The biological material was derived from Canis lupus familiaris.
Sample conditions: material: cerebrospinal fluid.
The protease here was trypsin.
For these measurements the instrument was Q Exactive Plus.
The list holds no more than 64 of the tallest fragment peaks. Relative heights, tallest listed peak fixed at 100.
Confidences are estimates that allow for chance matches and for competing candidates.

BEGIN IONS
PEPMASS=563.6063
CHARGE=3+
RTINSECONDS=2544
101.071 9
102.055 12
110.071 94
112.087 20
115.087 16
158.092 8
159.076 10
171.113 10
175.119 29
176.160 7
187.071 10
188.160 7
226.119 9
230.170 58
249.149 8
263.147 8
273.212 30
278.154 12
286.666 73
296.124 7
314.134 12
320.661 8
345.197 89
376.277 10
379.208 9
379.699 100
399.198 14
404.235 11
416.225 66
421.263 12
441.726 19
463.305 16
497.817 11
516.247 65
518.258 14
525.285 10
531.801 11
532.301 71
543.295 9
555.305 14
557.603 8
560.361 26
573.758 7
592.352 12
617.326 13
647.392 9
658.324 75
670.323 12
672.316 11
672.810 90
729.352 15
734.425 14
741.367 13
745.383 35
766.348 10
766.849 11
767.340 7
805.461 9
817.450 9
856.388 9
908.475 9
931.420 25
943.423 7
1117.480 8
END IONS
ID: [+229.1629]-DPTDASDAN[+0.9840]RPSGR, 99%
Modifications: a TMT 6/10/11-plex tag on the N-terminus and deamidation on N9
Calculated mass: 1687.7964 Da
Error: +0.4 ppm
Matched intensity: 59%
Bond coverage: 7 of 13
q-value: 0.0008
Residues the ladder does not order: P2-T3, A5-D7, A8-N9, P11-G13
Fragment matches: {"379.70": "y7^2", "672.81": "y13^2", "345.20": "b1", "658.32": "b4", "286.67": "y5^2", "416.23": "y4", "516.25": "y10^2", "230.17": "intact tag", "175.12": "y1", "931.42": "b7", "112.09": "imm R-NH3", "555.31": "y5-NH3", "399.20": "y4-NH3", "741.37": "y7-NH3", "278.15": "y5-NH3^2", "314.13": "internal-PTD", "670.32": "y6-NH3", "187.07": "internal-DA", "159.08": "internal-AS", "525.29": "b3-H2O", "856.39": "y8-NH3", "543.30": "b3", "557.60": "parent-H2O^3", "158.09": "y1-NH3", "1117.48": "b9", "296.12": "internal-PTD-H2O", "943.42": "y9-NH3", "573.76": "y11^2"}